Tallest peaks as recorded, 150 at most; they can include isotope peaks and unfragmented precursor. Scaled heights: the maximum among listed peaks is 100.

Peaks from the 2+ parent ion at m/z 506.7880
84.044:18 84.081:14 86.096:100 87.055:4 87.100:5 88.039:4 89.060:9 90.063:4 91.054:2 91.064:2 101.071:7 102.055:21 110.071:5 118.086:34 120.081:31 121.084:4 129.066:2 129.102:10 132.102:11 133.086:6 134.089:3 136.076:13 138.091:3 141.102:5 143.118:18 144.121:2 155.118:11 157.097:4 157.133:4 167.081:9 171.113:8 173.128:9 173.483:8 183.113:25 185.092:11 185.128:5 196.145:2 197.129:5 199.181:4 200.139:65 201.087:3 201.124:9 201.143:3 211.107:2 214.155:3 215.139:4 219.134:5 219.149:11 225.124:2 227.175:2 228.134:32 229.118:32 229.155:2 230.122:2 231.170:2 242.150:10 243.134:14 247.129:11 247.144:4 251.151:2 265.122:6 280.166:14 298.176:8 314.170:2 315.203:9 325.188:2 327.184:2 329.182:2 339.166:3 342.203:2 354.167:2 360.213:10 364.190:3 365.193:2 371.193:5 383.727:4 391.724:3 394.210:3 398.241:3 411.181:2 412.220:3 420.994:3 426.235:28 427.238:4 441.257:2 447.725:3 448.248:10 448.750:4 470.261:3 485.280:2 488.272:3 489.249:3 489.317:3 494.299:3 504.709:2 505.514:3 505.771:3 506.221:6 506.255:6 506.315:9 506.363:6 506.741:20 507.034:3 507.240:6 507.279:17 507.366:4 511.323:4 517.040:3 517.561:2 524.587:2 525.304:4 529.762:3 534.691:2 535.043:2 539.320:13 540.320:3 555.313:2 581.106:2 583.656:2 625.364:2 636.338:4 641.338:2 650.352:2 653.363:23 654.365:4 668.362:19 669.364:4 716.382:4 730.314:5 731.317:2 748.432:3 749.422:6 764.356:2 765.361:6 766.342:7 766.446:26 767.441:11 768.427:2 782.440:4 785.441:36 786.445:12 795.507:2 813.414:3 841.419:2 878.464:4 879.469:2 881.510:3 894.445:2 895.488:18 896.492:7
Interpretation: NLPSLQIEV (secure)
Mass error: +1.4 ppm
Bonds covered: 7 of 8
Protein match: Nuclear cap-binding protein subunit 3 (NCBP3, Q53F19)
Observed mass: 1011.561 Da
Assignments:
- y1, 118.086
- y2, 247.129
- y3, 360.213
- y4, 488.272
- y7, 785.441
- b2, 228.134
- b3, 325.188
- b4, 412.220
- b5, 525.304
- b6, 653.363
- b7, 766.446
- b8, 895.488
- y2-H2O, 229.118
- y3-H2O, 342.203
- y4-H2O, 470.261
- b2-NH3, 211.107
- b4-H2O, 394.210
- b6-NH3, 636.338
- b7-H2O, 748.432
- b7-NH3, 749.422
- b8-NH3, 878.464
- a1, 87.055
- a2, 200.139
- a6, 625.364
- PS-CO internal, 157.097
- PS-H2O internal, 167.081
- SL-CO internal, 173.128
- SL-H2O internal, 183.113
- PS internal, 185.092
- SL internal, 201.124
- LQ-CO internal, 214.155
- IE-CO internal, 215.139
- IE-H2O internal, 225.124
- LQ internal, 242.150
- IE internal, 243.134
- LPS-H2O internal, 280.166
- LPS internal, 298.176
- SLQ internal, 329.182
- QIE internal, 371.193
- PSLQ internal, 426.235
- PSLQI internal, 539.320
- PSLQIE internal, 668.362
- imm E-H2O, 84.044
- imm L/I, 86.096
- imm Q, 101.071
- imm E, 102.055
- imm L/I M+1, 87.100
- a2 M+1, 201.143
- y2-H2O M+1, 230.122
- PSLQ internal M+1, 427.238
- PSLQI internal M+1, 540.320
- b6 M+1, 654.365
- PSLQIE internal M+1, 669.364
- y7 M+1, 786.445
- b8-NH3 M+1, 879.469
- b8 M+1, 896.492

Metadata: Derived from Homo sapiens. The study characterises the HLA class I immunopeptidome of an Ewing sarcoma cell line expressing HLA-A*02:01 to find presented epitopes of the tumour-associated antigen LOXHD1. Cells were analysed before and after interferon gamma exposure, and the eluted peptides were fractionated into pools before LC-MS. The sample: run type: fraction series; strain: SK-N-MC expressing HLA-A*02:01; material: cells; health: Ewing sarcoma; treatment: interferon gamma; dose: 100 IU/mL; time: 24 h; extract: HLA class I peptides (bb7.2 immunoprecipitation); fraction: 6. No enzymatic digestion preceded the measurement of these peptides. Spectra were recorded on Orbitrap Fusion using HCD fragmentation.